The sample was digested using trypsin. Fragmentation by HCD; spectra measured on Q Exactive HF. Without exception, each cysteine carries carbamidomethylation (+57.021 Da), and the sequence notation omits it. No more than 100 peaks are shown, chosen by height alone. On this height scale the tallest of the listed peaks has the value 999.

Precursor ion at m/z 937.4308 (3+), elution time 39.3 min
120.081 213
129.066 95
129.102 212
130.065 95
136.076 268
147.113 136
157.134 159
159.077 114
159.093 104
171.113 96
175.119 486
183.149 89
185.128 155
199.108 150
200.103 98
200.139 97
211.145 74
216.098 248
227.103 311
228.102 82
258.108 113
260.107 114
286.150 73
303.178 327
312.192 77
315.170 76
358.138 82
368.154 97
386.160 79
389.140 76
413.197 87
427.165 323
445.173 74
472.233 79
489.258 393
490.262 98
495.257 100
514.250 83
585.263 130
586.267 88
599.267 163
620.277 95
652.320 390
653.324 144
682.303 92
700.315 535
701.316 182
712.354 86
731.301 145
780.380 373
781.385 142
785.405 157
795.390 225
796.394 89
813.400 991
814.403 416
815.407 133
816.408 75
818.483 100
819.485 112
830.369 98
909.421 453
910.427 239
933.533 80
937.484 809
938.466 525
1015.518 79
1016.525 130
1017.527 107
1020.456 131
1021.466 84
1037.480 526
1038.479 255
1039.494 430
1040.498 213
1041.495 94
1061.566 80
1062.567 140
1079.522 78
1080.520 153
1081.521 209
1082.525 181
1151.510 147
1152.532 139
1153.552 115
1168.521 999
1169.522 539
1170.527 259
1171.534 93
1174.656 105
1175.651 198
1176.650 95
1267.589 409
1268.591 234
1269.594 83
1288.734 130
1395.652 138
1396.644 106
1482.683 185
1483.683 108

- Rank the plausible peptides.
  TPLSDADIPEMSASQVMQEQYWQR - very strong, 99%

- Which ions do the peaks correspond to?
  m/z 175.119: y1
m/z 303.178: y2
m/z 489.258: y3
m/z 652.320: y4
m/z 780.380: y5
m/z 909.421: y6
m/z 1037.480: y7
m/z 1168.521: y8
m/z 1267.589: y9
m/z 1395.652: y10
m/z 1482.683: y11
m/z 199.108: b2
m/z 312.192: b3
m/z 514.250: b5
m/z 700.315: b7
m/z 813.400: b8
m/z 1039.494: b10
m/z 286.150: y2-NH3
m/z 472.233: y3-NH3
m/z 1020.456: y7-NH3
m/z 682.303: b7-H2O
m/z 795.390: b8-H2O
m/z 1152.532: b11-H2O
m/z 171.113: a2
m/z 785.405: a8
m/z 159.077: internal SA
m/z 183.149: internal PL-CO
m/z 211.145: internal PL
m/z 216.098: internal SQ
m/z 227.103: internal PE
m/z 258.108: internal QE
m/z 260.107: internal MQ
m/z 445.173: internal PEMS
m/z 599.267: internal PLSDAD
m/z 136.076: imm(Y)
m/z 159.093: imm(W)
m/z 490.262: y3+i
m/z 653.324: y4+i
m/z 701.316: b7+i
m/z 781.385: y5+i
m/z 796.394: b8-H2O+i
m/z 814.403: b8+i
m/z 815.407: b8+2i
m/z 816.408: b8+3i
m/z 910.427: y6+i
m/z 1021.466: y7-NH3+i
m/z 1038.479: y7+i
m/z 1040.498: b10+i
m/z 1041.495: b10+2i
m/z 1169.522: y8+i
m/z 1170.527: y8+2i
m/z 1171.534: y8+3i
m/z 1268.591: y9+i
m/z 1269.594: y9+2i
m/z 1396.644: y10+i
m/z 1483.683: y11+i
Probably co-isolated: AGAEGAQIIENPILSNFK (2+), giving b2 129.066, y1 147.113, b3 200.103, y4 495.257, b7 585.263, y7 818.483, y9 1061.566